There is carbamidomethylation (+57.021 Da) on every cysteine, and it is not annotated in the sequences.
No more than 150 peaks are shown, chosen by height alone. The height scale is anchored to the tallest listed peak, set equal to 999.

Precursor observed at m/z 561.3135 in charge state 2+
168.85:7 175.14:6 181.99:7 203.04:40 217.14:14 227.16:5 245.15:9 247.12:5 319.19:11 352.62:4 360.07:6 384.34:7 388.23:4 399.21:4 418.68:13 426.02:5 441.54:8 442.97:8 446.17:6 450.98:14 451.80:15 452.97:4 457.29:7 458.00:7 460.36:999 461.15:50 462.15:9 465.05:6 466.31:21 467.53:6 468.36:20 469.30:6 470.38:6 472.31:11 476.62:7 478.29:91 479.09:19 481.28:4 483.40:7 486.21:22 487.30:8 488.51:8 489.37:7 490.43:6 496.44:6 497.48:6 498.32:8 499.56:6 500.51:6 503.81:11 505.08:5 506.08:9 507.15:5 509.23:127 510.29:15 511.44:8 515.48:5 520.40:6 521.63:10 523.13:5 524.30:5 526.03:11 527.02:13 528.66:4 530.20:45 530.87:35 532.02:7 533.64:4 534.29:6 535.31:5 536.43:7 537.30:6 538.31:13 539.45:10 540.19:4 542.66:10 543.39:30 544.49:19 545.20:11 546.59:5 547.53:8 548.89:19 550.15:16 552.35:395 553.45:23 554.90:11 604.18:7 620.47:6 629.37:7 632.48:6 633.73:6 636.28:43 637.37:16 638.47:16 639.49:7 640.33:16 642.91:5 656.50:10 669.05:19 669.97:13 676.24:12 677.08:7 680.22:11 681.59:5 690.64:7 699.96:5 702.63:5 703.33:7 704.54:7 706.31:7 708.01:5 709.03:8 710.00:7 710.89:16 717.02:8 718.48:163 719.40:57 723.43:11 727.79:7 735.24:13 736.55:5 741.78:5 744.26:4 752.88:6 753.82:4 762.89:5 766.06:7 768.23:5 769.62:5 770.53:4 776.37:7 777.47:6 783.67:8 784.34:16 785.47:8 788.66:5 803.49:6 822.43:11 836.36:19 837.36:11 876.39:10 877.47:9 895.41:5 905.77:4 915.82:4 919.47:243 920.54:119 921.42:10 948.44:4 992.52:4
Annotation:
y4	466.31
y6 +VA	636.28
y9 +PSV	919.47
y9++	460.36
b2 +TT	203.04
b5 +PSV	486.21
y7-NH3	718.48
b5-H2O	468.36
parent-H2O++	552.35
b5-H2O isotope	469.30
b5 isotope	487.30
y6 isotope	637.37
y7-NH3 isotope	719.40
y9 isotope	920.54
Sequence: TTPSVVAFTAK (confident, 99%)
Chemical formula: C51H84N12O16; Error: -0.3 ppm; Backbone bonds with an ion: 3 of 10; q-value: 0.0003; Protein match: Uncharacterized protein (KP509_08G030000, A0A8T2UF86); Organism: Ceratopteris richardii; Residues the ladder does not order: P3-V5, V6-A7, F8-K11

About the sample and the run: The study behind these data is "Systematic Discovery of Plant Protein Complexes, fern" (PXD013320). The biological source of the sample is Ceratopteris richardii. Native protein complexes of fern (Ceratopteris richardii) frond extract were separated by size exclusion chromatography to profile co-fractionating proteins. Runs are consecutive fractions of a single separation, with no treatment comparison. Conditions of this sample: run type: fraction series; material: frond extract; extract: native extract, size exclusion chromatography. Proteolysis: trypsin. Instrument of acquisition: Orbitrap Fusion. The fragment scans are low resolution (about ±0.5 m/z).